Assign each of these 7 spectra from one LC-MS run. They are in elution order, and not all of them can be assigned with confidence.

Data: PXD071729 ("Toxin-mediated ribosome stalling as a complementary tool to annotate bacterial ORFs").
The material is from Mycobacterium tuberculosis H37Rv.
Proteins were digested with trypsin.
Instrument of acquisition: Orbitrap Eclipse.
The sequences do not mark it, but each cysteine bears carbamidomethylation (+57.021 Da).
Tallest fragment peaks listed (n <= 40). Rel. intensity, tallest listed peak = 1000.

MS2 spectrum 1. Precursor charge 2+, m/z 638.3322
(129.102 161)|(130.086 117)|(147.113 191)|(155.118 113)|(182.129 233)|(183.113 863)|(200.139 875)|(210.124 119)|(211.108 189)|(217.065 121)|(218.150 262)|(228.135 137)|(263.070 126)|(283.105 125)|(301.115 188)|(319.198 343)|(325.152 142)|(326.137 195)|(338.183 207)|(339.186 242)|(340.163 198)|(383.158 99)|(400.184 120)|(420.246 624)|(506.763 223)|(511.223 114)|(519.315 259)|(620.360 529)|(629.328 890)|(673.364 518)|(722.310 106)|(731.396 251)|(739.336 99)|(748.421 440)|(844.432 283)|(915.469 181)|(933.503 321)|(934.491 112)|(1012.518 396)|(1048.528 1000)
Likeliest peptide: QVDGQQTVTTAK - 99%
Explained peaks:
(129.102 161) [y1-H2O]|(130.086 117) [y1-NH3]|(147.113 191) [y1]|(155.118 113) [none]|(182.129 233) [none]|(183.113 863) [none]|(200.139 875) [a2]|(210.124 119) [b2-H2O]|(211.108 189) [b2-NH3]|(217.065 121) [none]|(218.150 262) [y2]|(228.135 137) [b2]|(263.070 126) [none]|(283.105 125) [none]|(301.115 188) [internal DGQ]|(319.198 343) [y3]|(325.152 142) [b3-H2O]|(326.137 195) [b3-NH3]|(338.183 207) [none]|(339.186 242) [none]|(340.163 198) [none]|(383.158 99) [b4-NH3]|(400.184 120) [b4]|(420.246 624) [y4]|(506.763 223) [none]|(511.223 114) [none]|(519.315 259) [y5]|(620.360 529) [y6]|(629.328 890) [parent-H2O^2]|(673.364 518) [none]|(722.310 106) [none]|(731.396 251) [y7-NH3]|(739.336 99) [b7-H2O]|(748.421 440) [y7]|(844.432 283) [none]|(915.469 181) [none]|(933.503 321) [y9]|(934.491 112) [none]|(1012.518 396) [none]|(1048.528 1000) [y10]
Looks chimeric with: M[+15.9949]DPAGNPATGTAR/2 at m/z 637.79, with b2 263.070, y7 673.364, y9 844.432, y10 915.469, y11 1012.518

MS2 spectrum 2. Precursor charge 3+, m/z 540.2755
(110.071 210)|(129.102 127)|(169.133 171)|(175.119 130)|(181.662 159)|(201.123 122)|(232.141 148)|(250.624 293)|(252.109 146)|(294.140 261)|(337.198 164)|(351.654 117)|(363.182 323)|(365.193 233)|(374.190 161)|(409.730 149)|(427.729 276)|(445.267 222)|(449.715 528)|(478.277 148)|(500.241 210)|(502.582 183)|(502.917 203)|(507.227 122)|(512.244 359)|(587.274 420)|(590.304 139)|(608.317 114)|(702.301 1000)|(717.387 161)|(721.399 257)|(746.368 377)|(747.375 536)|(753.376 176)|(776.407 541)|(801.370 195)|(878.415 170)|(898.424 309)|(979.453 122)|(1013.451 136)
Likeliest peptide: IGGHLKDPVDSHMGR - 99%
Explained peaks:
(110.071 210) [imm. H]|(129.102 127) [none]|(169.133 171) [none]|(175.119 130) [y1]|(181.662 159) [none]|(201.123 122) [none]|(232.141 148) [y2]|(250.624 293) [y4^2]|(252.109 146) [internal GGH]|(294.140 261) [y5^2]|(337.198 164) [a4]|(351.654 117) [y6^2]|(363.182 323) [y3]|(365.193 233) [b4]|(374.190 161) [none]|(409.730 149) [b8^2]|(427.729 276) [none]|(445.267 222) [none]|(449.715 528) [y8^2]|(478.277 148) [b5]|(500.241 210) [y4]|(502.582 183) [y14^3]|(502.917 203) [y14^3 iso1]|(507.227 122) [y9^2]|(512.244 359) [none]|(587.274 420) [y5]|(590.304 139) [none]|(608.317 114) [none]|(702.301 1000) [y6]|(717.387 161) [none]|(721.399 257) [b7]|(746.368 377) [none]|(747.375 536) [none]|(753.376 176) [y14^2]|(776.407 541) [none]|(801.370 195) [y7]|(878.415 170) [none]|(898.424 309) [y8]|(979.453 122) [none]|(1013.451 136) [y9]

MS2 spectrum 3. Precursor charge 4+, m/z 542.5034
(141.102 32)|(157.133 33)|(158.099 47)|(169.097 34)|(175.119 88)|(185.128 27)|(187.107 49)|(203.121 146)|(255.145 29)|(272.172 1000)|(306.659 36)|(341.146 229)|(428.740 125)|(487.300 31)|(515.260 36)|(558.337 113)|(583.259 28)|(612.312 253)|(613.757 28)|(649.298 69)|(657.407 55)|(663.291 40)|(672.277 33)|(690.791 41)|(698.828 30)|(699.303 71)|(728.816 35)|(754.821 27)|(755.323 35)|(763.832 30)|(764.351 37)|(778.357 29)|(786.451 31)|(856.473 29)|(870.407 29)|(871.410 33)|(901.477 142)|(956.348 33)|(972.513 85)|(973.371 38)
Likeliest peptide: MVDEHGGDDKVLCVPAGDPR - 90%
Explained peaks:
(141.102 32) [internal PA-CO]|(157.133 33) [none]|(158.099 47) [none]|(169.097 34) [internal PA]|(175.119 88) [y1]|(185.128 27) [none]|(187.107 49) [none]|(203.121 146) [a2]|(255.145 29) [y2-NH3]|(272.172 1000) [y2]|(306.659 36) [y6^2]|(341.146 229) [internal PAGD]|(428.740 125) [none]|(487.300 31) [none]|(515.260 36) [y5]|(558.337 113) [none]|(583.259 28) [b11-H2O^2]|(612.312 253) [y6]|(613.757 28) [none]|(649.298 69) [none]|(657.407 55) [none]|(663.291 40) [none]|(672.277 33) [none]|(690.791 41) [none]|(698.828 30) [none]|(699.303 71) [none]|(728.816 35) [b13^2]|(754.821 27) [none]|(755.323 35) [none]|(763.832 30) [none]|(764.351 37) [none]|(778.357 29) [b14^2]|(786.451 31) [none]|(856.473 29) [none]|(870.407 29) [none]|(871.410 33) [y8]|(901.477 142) [none]|(956.348 33) [b9]|(972.513 85) [none]|(973.371 38) [none]
Looks chimeric with: IADEVAALQR/2 at m/z 543.30, with b2 185.128, y4 487.300, y5 558.337, y6 657.407, y7 786.451, y8 901.477, y9 972.513

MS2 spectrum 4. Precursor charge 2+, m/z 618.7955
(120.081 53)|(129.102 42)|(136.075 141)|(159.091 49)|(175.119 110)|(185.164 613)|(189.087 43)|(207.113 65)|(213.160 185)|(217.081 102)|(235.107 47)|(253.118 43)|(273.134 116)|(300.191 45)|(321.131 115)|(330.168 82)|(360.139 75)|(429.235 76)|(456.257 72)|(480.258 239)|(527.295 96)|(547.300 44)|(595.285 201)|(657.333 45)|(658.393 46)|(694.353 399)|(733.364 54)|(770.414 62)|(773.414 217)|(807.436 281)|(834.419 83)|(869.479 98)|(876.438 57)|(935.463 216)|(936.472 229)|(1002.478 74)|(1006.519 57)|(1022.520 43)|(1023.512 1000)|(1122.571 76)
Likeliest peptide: YANDPAWIMR - 90%
Explained peaks:
(120.081 53) [none]|(129.102 42) [none]|(136.075 141) [imm. Y]|(159.091 49) [imm. W]|(175.119 110) [y1]|(185.164 613) [none]|(189.087 43) [none]|(207.113 65) [a2]|(213.160 185) [none]|(217.081 102) [none]|(235.107 47) [b2]|(253.118 43) [none]|(273.134 116) [none]|(300.191 45) [none]|(321.131 115) [none]|(330.168 82) [y5-NH3^2]|(360.139 75) [none]|(429.235 76) [none]|(456.257 72) [none]|(480.258 239) [none]|(527.295 96) [none]|(547.300 44) [none]|(595.285 201) [none]|(657.333 45) [none]|(658.393 46) [none]|(694.353 399) [none]|(733.364 54) [none]|(770.414 62) [none]|(773.414 217) [y6]|(807.436 281) [none]|(834.419 83) [none]|(869.479 98) [none]|(876.438 57) [none]|(935.463 216) [none]|(936.472 229) [none]|(1002.478 74) [y8]|(1006.519 57) [none]|(1022.520 43) [none]|(1023.512 1000) [none]|(1122.571 76) [none]
Looks chimeric with: LVSEIVDAYAR/2 at m/z 618.34, with b2 213.160, b3 300.191, b4 429.235, y4 480.258, y5 595.285, y6 694.353, y7 807.436, y8 936.472, y9 1023.512

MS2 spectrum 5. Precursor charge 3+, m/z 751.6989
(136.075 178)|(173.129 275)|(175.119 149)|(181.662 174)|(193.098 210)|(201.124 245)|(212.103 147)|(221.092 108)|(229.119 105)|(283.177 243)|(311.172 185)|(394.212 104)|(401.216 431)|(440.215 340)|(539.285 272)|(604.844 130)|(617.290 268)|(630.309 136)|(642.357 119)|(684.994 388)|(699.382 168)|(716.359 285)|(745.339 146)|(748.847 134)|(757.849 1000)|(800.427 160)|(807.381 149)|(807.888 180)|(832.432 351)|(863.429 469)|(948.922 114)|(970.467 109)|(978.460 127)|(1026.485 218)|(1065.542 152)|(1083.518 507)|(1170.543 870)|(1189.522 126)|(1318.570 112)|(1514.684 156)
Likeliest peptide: TVPGGVEVPVETDDIDHFGNR - 90%
Explained peaks:
(136.075 178) [none]|(173.129 275) [a2]|(175.119 149) [y1]|(181.662 174) [none]|(193.098 210) [none]|(201.124 245) [b2]|(212.103 147) [internal PGG]|(221.092 108) [none]|(229.119 105) [none]|(283.177 243) [none]|(311.172 185) [internal VPGG]|(394.212 104) [b5-H2O]|(401.216 431) [none]|(440.215 340) [internal PGGVE]|(539.285 272) [internal PGGVEV]|(604.844 130) [none]|(617.290 268) [none]|(630.309 136) [y5]|(642.357 119) [none]|(684.994 388) [y19^3]|(699.382 168) [none]|(716.359 285) [none]|(745.339 146) [y6]|(748.847 134) [y13-H2O^2]|(757.849 1000) [y13^2]|(800.427 160) [none]|(807.381 149) [y14^2]|(807.888 180) [y14^2 iso1]|(832.432 351) [none]|(863.429 469) [none]|(948.922 114) [none]|(970.467 109) [none]|(978.460 127) [y18^2]|(1026.485 218) [none]|(1065.542 152) [none]|(1083.518 507) [none]|(1170.543 870) [none]|(1189.522 126) [y10]|(1318.570 112) [y11]|(1514.684 156) [y13]
Looks chimeric with: GYISGYFVTDPER/2 at m/z 752.36, with b2 221.092, y3 401.216, y5 617.290, y6 716.359, y7 863.429, y8 1026.485, y9 1083.518, y10 1170.543

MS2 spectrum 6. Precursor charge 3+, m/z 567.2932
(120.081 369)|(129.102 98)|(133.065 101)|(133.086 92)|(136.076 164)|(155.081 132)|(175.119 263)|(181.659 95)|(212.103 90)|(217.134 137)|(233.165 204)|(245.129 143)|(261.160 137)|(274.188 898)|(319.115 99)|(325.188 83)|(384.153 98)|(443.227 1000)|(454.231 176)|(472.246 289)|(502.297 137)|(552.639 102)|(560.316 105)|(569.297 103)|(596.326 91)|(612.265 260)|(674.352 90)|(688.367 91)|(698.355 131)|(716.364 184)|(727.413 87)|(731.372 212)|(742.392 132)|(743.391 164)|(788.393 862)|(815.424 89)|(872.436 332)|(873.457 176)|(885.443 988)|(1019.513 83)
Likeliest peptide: QTLEPFVPGGGDLDVR - 99%
Explained peaks:
(120.081 369) [imm. F]|(129.102 98) [none]|(133.065 101) [none]|(133.086 92) [none]|(136.076 164) [none]|(155.081 132) [internal PG]|(175.119 263) [y1]|(181.659 95) [none]|(212.103 90) [b2-H2O]|(217.134 137) [internal PF-CO]|(233.165 204) [none]|(245.129 143) [internal PF]|(261.160 137) [none]|(274.188 898) [y2]|(319.115 99) [none]|(325.188 83) [b3-H2O]|(384.153 98) [internal PGGGD]|(443.227 1000) [y9^2]|(454.231 176) [b4-H2O]|(472.246 289) [b4]|(502.297 137) [y4]|(552.639 102) [none]|(560.316 105) [none]|(569.297 103) [b5]|(596.326 91) [none]|(612.265 260) [none]|(674.352 90) [y6]|(688.367 91) [a6]|(698.355 131) [b6-H2O]|(716.364 184) [b6]|(727.413 87) [none]|(731.372 212) [y7]|(742.392 132) [none]|(743.391 164) [none]|(788.393 862) [y8]|(815.424 89) [b7]|(872.436 332) [none]|(873.457 176) [none]|(885.443 988) [y9]|(1019.513 83) [none]

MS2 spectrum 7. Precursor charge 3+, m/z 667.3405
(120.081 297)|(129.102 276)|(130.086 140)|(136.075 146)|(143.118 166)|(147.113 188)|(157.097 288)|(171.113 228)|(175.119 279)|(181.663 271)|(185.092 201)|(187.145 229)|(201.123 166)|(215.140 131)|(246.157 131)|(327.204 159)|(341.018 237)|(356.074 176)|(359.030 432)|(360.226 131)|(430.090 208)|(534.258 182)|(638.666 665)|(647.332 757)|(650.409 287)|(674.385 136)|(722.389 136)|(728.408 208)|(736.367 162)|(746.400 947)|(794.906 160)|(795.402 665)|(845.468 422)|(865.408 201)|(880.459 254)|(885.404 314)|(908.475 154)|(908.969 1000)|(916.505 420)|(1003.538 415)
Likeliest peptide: SPGGIFNELPRLDDEAAAK - 60%
Explained peaks:
(120.081 297) [imm. F]|(129.102 276) [y1-H2O]|(130.086 140) [y1-NH3]|(136.075 146) [none]|(143.118 166) [none]|(147.113 188) [y1]|(157.097 288) [a2]|(171.113 228) [none]|(175.119 279) [none]|(181.663 271) [none]|(185.092 201) [b2]|(187.145 229) [none]|(201.123 166) [y2-NH3]|(215.140 131) [none]|(246.157 131) [none]|(327.204 159) [none]|(341.018 237) [none]|(356.074 176) [none]|(359.030 432) [none]|(360.226 131) [y4]|(430.090 208) [none]|(534.258 182) [none]|(638.666 665) [none]|(647.332 757) [none]|(650.409 287) [none]|(674.385 136) [none]|(722.389 136) [none]|(728.408 208) [none]|(736.367 162) [none]|(746.400 947) [none]|(794.906 160) [y14^2]|(795.402 665) [none]|(845.468 422) [none]|(865.408 201) [none]|(880.459 254) [none]|(885.404 314) [none]|(908.475 154) [y17^2]|(908.969 1000) [none]|(916.505 420) [none]|(1003.538 415) [none]